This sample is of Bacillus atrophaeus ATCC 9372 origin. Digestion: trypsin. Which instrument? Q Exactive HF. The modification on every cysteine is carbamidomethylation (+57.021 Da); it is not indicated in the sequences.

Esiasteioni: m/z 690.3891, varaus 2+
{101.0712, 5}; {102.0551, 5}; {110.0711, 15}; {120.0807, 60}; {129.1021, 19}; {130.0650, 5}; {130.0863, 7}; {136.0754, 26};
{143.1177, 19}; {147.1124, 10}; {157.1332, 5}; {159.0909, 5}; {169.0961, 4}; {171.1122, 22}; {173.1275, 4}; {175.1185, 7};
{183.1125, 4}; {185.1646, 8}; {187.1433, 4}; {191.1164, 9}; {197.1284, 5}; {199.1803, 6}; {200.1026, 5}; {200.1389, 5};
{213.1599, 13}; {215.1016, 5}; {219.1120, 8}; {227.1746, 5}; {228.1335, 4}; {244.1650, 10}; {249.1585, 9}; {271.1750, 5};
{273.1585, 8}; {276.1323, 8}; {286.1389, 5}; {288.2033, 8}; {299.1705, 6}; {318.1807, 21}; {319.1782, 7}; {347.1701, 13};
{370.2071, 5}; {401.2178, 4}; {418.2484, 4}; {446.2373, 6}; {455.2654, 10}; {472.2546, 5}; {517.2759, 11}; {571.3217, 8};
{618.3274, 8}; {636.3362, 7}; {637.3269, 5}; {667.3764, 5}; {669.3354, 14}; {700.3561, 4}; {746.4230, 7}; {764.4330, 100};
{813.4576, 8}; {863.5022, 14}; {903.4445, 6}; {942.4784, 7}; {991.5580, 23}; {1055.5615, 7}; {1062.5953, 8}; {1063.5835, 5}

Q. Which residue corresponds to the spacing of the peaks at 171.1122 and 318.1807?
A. With a residue mass of 147.0684, phenylalanine (F) matches the gap of 147.0685.

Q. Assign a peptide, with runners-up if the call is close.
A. AVFAGAVPPFLYK (confident)

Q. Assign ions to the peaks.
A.
147.11,y1
667.38,y5
764.43,y6
863.50,y7
991.56,y9
1062.60,y10
171.11,b2
318.18,b3
446.24,b5
517.28,b6
129.10,y1-H2O
130.09,y1-NH3
143.12,a2
191.12,FA-CO internal
197.13,VP internal
200.10,AGA internal
219.11,FA internal
228.13,GAV internal
276.13,FAG internal
299.17,AGAV internal
347.17,FAGA internal
455.27,PPFL internal
618.33,PPFLY internal
120.08,Imm-F
136.08,Imm-Y

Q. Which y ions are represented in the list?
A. y1, y5, y6, y7, y9 and y10.

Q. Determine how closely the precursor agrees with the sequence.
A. By calculation the m/z is 690.3897, which means an error of -0.9 ppm.

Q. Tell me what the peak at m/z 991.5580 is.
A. Identity of m/z 991.5580: y9 - the last 9 residues (GAVPPFLYK), charge 1+.